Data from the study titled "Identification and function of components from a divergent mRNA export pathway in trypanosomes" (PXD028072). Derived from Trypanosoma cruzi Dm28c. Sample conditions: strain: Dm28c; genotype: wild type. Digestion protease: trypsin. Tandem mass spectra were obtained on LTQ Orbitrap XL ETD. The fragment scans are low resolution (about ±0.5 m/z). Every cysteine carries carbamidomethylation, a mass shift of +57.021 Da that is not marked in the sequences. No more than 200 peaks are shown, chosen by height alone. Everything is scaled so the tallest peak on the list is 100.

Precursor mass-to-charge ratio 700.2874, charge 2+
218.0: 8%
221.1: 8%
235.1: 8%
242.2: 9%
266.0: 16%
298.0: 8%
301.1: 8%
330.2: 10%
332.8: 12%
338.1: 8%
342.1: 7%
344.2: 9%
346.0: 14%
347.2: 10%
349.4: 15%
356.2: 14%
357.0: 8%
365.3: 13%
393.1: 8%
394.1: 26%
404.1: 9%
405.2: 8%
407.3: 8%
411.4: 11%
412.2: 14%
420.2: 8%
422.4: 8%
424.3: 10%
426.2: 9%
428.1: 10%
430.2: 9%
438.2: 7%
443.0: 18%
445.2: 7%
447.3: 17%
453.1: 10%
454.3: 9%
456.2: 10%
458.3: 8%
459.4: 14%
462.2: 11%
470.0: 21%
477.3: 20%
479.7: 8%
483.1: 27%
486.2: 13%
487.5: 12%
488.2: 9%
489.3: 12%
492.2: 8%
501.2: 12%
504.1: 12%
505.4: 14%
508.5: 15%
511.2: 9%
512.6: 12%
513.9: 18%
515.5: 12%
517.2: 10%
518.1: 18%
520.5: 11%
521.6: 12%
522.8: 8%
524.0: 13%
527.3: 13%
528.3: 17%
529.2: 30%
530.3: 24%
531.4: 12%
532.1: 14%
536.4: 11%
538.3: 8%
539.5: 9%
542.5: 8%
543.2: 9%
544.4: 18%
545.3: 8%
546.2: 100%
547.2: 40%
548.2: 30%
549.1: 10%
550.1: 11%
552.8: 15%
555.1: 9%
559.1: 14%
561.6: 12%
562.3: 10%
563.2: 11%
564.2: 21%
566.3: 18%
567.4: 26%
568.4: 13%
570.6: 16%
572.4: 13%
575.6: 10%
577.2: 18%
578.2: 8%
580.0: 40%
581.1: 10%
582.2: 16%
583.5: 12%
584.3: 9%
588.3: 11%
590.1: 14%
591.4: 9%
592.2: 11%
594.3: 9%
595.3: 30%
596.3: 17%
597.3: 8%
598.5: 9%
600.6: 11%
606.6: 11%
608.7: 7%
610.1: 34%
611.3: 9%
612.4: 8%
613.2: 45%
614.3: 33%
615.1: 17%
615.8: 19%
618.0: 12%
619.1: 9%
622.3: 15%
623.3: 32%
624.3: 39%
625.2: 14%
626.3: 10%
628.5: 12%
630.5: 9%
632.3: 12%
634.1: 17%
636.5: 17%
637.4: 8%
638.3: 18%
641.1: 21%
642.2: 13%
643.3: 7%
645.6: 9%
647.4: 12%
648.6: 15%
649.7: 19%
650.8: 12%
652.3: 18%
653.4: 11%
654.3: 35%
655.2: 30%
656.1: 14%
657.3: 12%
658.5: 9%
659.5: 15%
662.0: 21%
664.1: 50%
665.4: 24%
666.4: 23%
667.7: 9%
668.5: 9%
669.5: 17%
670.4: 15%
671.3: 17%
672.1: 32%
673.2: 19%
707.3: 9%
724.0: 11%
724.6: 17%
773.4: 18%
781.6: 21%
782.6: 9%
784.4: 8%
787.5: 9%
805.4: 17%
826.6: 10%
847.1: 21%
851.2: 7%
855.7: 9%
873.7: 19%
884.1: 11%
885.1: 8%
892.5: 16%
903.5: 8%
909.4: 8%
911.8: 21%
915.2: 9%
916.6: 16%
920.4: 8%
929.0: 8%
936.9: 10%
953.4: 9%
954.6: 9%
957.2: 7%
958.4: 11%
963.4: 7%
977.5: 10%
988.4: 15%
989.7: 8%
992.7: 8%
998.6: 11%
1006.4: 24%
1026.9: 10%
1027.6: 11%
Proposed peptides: {"LSESCDLSNPDY": 0.90}
Elemental formula: C57H86N14O25S
Matched intensity: 4%
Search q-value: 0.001
Taxon: Trypanosoma cruzi
Ions assigned: 595.3 is y(5); 394.1 is y(3); 1006.4 is b(9); 577.2 is b(5); 330.2 is b(3); 578.2 is b(5) iso1